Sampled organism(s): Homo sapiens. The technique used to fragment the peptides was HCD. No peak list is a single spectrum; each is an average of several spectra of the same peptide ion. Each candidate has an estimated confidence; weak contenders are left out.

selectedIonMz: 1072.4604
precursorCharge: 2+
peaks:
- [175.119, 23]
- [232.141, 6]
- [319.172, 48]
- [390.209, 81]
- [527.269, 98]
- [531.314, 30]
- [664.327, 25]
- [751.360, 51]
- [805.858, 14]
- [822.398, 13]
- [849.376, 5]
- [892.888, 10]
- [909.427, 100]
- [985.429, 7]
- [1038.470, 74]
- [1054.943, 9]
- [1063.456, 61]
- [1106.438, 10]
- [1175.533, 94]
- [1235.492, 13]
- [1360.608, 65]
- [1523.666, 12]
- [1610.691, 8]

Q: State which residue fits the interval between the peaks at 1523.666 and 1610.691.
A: Taking the difference yields 87.025, in agreement with serine (S), residue mass 87.032.

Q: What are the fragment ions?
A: {"175.119": "y(1) +R", "232.141": "y(2) +G", "319.172": "y(3) +S", "390.209": "y(4) +A", "527.269": "y(5) +H", "664.327": "y(6) +H", "751.360": "y(7) +S", "822.398": "y(8) +A", "909.427": "y(9) +S", "1038.470": "y(10) +E", "1175.533": "y(11) +H", "1360.608": "y(13) +GQ", "1523.666": "y(14) +Y", "1610.691": "y(15) +S", "805.858": "y(15)++", "849.376": "y(16)++ +S", "892.888": "y(17)++ +S", "1106.438": "b(11)", "1235.492": "b(12) +E", "1063.456": "parent-H2O++"}

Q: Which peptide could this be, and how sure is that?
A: SSGQSSSYGQHESASHHASGR (99%)

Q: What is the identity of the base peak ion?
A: m/z 909.427 is y(9): the last 9 residues (SASHHASGR), charge 1+.